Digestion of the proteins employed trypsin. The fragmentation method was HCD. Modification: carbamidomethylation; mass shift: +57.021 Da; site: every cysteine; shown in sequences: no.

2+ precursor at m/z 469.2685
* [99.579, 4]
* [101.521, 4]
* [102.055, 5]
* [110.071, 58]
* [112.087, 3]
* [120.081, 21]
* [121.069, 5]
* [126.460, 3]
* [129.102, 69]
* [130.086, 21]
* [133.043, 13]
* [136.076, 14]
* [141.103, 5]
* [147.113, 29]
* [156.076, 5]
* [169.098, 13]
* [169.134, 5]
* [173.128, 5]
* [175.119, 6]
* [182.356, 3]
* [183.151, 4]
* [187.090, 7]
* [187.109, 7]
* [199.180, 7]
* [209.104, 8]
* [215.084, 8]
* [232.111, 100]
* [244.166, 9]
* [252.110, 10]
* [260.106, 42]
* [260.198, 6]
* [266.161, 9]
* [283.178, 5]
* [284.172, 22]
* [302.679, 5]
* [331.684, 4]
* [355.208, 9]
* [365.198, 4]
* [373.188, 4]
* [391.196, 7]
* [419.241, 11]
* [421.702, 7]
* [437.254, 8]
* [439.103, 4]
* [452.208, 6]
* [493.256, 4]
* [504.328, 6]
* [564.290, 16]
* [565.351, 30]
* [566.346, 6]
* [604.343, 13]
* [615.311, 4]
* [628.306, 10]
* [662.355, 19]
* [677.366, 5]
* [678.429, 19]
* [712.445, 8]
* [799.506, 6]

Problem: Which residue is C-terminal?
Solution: The residue is lysine (K).

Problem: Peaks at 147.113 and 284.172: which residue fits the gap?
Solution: Subtraction gives 137.059, which matches the residue mass of histidine (H) (137.059).

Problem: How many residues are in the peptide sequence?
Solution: Length: 8 residues.

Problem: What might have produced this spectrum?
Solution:
* CVLPLAHK [highly likely, 95%]

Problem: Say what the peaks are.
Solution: y1 +K at 147.113, y2 +H at 284.172, y3 +A at 355.208, y5 +PL at 565.351, y5++ at 283.178, y6 +L at 678.429, b2 +CV at 260.106, b3 +L at 373.188, y1-H2O at 129.102, y1-NH3 at 130.086, y2-H2O at 266.161, a1 at 133.043, a2 at 232.111, internal AH at 209.104, internal PLAH at 419.241, immonium H at 110.071

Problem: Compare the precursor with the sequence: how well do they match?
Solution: m/z calculated: 469.2680. Resulting error: +1.0 ppm.

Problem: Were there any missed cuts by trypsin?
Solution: None.